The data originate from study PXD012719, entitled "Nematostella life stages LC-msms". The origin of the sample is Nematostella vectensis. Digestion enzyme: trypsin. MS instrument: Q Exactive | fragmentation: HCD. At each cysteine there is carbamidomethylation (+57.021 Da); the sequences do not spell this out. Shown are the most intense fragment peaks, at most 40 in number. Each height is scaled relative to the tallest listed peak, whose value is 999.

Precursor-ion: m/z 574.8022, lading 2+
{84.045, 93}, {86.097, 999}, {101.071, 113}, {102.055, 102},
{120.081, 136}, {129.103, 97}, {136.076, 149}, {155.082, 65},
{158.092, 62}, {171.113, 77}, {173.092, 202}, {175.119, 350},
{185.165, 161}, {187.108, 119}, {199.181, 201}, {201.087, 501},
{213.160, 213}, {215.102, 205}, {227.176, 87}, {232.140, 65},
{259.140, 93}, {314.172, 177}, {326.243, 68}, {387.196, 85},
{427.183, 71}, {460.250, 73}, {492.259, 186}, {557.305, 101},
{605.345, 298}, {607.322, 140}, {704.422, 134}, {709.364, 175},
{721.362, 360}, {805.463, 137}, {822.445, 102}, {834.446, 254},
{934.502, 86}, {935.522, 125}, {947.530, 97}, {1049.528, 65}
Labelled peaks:
175.119: y1 +R
492.259: y4 +SMV
605.345: y5 +L
805.463: y7 +TV
934.502: y8 +E
1049.528: y9 +D
215.102: b2 +VD
158.092: y1-NH3
427.183: b4-H2O
187.108: a2
84.045: E-H2O immonium
86.097: L/I immonium
102.055: E immonium
Putative peptide: VDETVLSMVR
ID confidence: almost certain
Close rivals: -
PTMs: none | Chemical formula: C48H85N13O17S | Calculated mass: 1147.5907 Da | Mass error: -0.8 ppm | Share of listed intensity explained: 41% | Bonds covered: 6 of 9 | Source protein: Lethal giant larvae homologue 2 domain-containing protein (NEMVEDRAFT_v1g85009, A7RKR7) | Protein's organism: Nematostella vectensis | Precursor neutral mass: 1147.590 Da